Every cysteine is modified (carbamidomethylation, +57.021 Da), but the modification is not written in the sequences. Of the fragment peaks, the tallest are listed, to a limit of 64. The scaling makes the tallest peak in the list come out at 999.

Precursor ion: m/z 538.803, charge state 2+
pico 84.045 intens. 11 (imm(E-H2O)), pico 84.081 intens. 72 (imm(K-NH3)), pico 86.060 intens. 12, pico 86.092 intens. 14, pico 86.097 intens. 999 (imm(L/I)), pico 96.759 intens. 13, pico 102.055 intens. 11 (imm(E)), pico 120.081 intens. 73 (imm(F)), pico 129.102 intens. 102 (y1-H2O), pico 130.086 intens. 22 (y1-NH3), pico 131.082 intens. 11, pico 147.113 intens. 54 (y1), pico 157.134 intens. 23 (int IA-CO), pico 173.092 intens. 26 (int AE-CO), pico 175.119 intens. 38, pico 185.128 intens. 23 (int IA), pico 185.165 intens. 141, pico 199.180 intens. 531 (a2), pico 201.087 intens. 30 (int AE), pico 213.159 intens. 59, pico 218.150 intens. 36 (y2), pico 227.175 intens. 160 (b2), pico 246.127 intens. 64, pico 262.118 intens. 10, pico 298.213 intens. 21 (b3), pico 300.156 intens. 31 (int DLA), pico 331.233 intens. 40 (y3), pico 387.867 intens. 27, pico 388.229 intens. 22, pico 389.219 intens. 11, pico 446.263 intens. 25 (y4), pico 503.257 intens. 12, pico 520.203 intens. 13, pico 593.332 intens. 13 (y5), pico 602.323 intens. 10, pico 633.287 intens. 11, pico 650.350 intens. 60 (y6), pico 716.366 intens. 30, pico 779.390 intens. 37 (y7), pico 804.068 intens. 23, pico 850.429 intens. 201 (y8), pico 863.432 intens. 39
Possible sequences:
1. IIAEGFDLAK - almost certain
PTMs: none
Elemental formula: C50H81N11O15
Share of listed intensity explained: 82%
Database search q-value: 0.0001
Measured neutral mass: 1075.591 Da
Order taken from the database: none
Likely interfering peptide: VLFNVDNVR (2+, m/z 538.30): y1 175.119, b2 213.159, y3 388.229, y4 503.257, y5 602.323, y6 716.366, y7 863.432

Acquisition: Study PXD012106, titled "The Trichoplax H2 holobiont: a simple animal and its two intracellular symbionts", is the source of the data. Species sampled: Trichoplax sp. H2. Digestion protease: trypsin. MS instrument: Q Exactive | fragmentation: HCD.